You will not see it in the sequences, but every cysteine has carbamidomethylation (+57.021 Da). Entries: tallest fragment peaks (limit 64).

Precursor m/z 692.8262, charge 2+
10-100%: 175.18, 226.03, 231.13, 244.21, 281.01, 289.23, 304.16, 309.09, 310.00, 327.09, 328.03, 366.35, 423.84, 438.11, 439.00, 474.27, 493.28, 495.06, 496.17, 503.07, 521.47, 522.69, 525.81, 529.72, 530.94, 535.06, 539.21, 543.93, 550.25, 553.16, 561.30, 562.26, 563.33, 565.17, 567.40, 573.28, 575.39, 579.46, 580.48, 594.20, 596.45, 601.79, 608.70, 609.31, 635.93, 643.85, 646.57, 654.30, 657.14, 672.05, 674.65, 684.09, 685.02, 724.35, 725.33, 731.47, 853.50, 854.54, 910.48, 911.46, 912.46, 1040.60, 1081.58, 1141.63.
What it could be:
1. APSAPDDAAREER [almost certain, 99%]
Chemical formula: C55H89N19O23
Monoisotopic mass: 1383.6379 Da
Matched intensity: 23%
Cleavages seen: 5 of 12
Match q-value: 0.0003
Order not fixed by the main ion series: A1-A4, P5-D6, A8-E11
Peaks accounted for: 175.18 y1; 304.16 y2; 309.09 b4-H2O; 327.09 b4; 366.35 y6^2; 423.84 y7^2; 529.72 y9^2; 539.21 b6; 654.30 b7; 684.09 precursor-H2O^2; 731.47 y6; 1081.58 b11

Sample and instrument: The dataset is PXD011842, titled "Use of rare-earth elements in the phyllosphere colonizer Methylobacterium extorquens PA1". The sample was prepared from Methylorubrum extorquens PA1. Sample details: strain: PA1; material: bacterial cells. Enzyme used for proteolysis: trypsin. Instrument: Orbitrap Fusion, HCD. Expect fragment mass errors of up to 0.5 m/z.